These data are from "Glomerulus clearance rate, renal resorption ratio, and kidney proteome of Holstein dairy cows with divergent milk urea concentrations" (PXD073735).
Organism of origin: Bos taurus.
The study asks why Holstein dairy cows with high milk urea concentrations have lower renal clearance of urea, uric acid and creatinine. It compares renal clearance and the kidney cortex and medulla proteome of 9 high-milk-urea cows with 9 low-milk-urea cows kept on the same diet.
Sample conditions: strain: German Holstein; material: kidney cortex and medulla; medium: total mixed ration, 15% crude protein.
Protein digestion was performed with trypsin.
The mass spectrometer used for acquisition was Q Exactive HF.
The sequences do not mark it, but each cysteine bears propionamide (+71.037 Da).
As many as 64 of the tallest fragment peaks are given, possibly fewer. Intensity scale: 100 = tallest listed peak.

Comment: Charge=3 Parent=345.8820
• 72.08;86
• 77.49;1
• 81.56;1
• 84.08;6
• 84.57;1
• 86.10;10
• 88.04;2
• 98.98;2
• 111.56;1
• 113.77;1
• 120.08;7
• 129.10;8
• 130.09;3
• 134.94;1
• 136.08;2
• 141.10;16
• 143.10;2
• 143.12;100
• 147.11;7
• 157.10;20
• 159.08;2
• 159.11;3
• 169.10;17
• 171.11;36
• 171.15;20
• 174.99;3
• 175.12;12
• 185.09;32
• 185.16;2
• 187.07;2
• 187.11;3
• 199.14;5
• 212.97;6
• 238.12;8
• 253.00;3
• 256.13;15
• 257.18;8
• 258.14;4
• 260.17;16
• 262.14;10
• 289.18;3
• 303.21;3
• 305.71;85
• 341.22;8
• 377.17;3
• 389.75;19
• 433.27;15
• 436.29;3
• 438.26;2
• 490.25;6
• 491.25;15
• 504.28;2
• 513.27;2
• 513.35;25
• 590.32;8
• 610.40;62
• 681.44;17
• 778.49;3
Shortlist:
1. AVSPAPPIKR, confident
PTMs: none | Error: +0.5 ppm | Intensity explained: 83% | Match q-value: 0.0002 | Protein: NADH dehydrogenase [ubiquinone] 1 alpha subcomplex subunit 7 (NDUFA7, Q05752) | Protein positions: 94-103
Peak annotations: 72.08: Imm-V | 84.08: Imm-K-NH3 | 86.10: Imm-L/I | 141.10: internal-PA-CO | 143.12: a2 | 157.10: internal-SP-CO | 159.11: internal-VS-CO | 169.10: internal-PA | 171.11: b2 | 175.12: y1 | 185.09: internal-SP | 187.11: internal-VS | 238.12: internal-SPA-H2O | 256.13: internal-SPA | 257.18: y4²⁺ | 258.14: b3 | 260.17: y7³⁺ | 289.18: y8³⁺ | 303.21: y2 | 305.71: y5²⁺ | 341.22: y6²⁺ | 389.75: y7²⁺ | 433.27: y8²⁺ | 436.29: internal-PPIK | 513.35: y4 | 610.40: y5 | 681.44: y6 | 778.49: y7